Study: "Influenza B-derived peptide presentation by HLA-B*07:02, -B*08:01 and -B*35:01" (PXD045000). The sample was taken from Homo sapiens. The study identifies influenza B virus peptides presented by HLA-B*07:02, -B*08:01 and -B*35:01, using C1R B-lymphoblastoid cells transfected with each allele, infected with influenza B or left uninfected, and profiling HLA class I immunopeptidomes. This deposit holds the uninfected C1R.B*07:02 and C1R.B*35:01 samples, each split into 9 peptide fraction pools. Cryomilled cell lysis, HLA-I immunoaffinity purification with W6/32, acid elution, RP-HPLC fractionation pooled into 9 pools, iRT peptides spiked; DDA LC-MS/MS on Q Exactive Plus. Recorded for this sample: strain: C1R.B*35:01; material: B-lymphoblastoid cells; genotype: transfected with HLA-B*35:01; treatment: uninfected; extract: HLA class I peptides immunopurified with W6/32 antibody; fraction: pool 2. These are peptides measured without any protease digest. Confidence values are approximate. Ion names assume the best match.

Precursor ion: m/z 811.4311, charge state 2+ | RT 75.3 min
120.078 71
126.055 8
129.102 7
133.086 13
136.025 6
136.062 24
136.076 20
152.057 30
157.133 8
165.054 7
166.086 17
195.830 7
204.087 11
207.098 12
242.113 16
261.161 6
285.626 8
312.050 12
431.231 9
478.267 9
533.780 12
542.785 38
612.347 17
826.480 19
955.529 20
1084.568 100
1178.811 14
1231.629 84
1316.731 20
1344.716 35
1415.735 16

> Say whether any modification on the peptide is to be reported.
No.

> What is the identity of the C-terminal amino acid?
Threonine [T].

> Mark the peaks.
| m/z | ion |
|---|---|
| 207.098 | y2 +ST |
| 612.347 | b5 |
| 826.480 | b7 +TL |
| 955.529 | b8 +E |
| 478.267 | b8++ |
| 1084.568 | b9 +E |
| 542.785 | b9++ |
| 1231.629 | b10 +F |
| 1344.716 | b11 +L |
| 1415.735 | b12 +A |
| 533.780 | b9-H2O++ |
| 1316.731 | a11 |
| 261.161 | int FL |

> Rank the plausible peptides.
QDRLVTLEEFLAST - high, 99%

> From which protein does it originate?
Nucleobindin-1 (NUCB1, Q02818), residues 308 to 321.

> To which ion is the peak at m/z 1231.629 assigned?
That peak, m/z 1231.629, is b10: the first 10 residues (QDRLVTLEEF), charge 1+.